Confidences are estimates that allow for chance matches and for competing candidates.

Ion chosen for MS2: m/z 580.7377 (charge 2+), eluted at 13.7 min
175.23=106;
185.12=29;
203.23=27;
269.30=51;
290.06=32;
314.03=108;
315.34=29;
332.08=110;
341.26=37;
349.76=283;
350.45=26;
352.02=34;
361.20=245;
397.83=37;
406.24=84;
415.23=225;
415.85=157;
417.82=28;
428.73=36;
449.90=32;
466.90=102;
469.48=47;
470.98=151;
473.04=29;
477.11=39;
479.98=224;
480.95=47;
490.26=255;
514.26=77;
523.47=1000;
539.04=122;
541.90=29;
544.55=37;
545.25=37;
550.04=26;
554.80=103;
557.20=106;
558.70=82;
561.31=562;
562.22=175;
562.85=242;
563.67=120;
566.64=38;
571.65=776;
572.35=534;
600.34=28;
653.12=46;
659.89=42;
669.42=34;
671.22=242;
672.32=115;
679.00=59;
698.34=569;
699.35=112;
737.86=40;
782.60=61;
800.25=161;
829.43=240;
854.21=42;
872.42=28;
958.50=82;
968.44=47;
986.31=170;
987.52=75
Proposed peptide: DSEMHAEADR [near certain, 99%]
Modified residues: none
Formula: C44H69N15O20S
Explained intensity: 68%
Backbone bonds with an ion: 9 of 9
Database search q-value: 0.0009
Precursor neutral mass: 1159.461 Da
Ion assignments:
- 175.23: y_1 +R
- 290.06: y_2 +D
- 361.20: y_3 +A
- 490.26: y_4 +E
- 561.31: y_5 +A
- 698.34: y_6 +H
- 349.76: y_6++
- 829.43: y_7 +M
- 415.23: y_7++
- 958.50: y_8 +E
- 479.98: y_8++
- 523.47: y_9++ +S
- 203.23: b_2 +DS
- 332.08: b_3 +E
- 600.34: b_5 +MH
- 671.22: b_6 +A
- 800.25: b_7 +E
- 986.31: b_9 +AD
- 406.24: y_7-H2O++
- 185.12: b_2-H2O
- 314.03: b_3-H2O
- 968.44: b_9-H2O
- 571.65: precursor-H2O++
- 562.22: y_5 isotope
- 672.32: b_6 isotope
- 699.35: y_6 isotope

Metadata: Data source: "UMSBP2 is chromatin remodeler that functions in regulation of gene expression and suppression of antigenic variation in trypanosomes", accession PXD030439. Organism of origin: Trypanosoma brucei. Sample details: material: cell lysate; treatment: affinity pull-down with TbUMSBP2 bait; extract: high-salt eluate, SDS-PAGE gel band, tryptic digest. The proteins underwent trypsin digestion. Instrument = LTQ Orbitrap; fragmentation = CID. Fragment tolerance: 0.5 m/z.